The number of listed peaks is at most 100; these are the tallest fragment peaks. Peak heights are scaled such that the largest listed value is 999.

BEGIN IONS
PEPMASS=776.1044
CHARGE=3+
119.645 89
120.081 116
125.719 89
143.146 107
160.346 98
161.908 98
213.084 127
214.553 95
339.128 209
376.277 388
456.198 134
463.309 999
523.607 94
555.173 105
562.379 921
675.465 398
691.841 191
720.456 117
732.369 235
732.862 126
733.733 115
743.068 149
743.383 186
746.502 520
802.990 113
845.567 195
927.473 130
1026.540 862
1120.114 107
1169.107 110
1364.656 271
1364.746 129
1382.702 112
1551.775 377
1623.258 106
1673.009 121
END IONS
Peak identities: [(376.277, "y1"), (463.309, "y2"), (562.379, "y3"), (675.465, "y4"), (746.502, "y5"), (845.567, "y6"), (927.473, "b8"), (1026.540, "b9"), (691.841, "b13^2"), (1364.656, "b13-18"), (732.369, "b14-18^2"), (732.862, "b14-17^2")]
Best match: LNTVAHYQVPDGSVVALVSK(+229.16)
How sure: fairly high, 90%
Other candidates: n/a
Molecular formula: C102[13C]4H173N26[15N]O31; Monoisotopic mass: 2325.2895 Da; Intensity explained: 63%; Backbone bonds with an ion: 9 of 19; Protein match: Plexin-A4 (Plxna4, Q80UG2); Taxon: Mus musculus; Order not shown by the fragments: L1-Q8, P10-S13

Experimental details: Organism of origin: Mus musculus. Sample details: material: brain myelin; mixed conditions: wild type and FA2H knockout at 6, 13 and 17 months. The protein sample was treated with trypsin for digestion. The instrument used was LTQ Orbitrap Velos. Charge deconvolution was applied to those fragments whose charge was readable.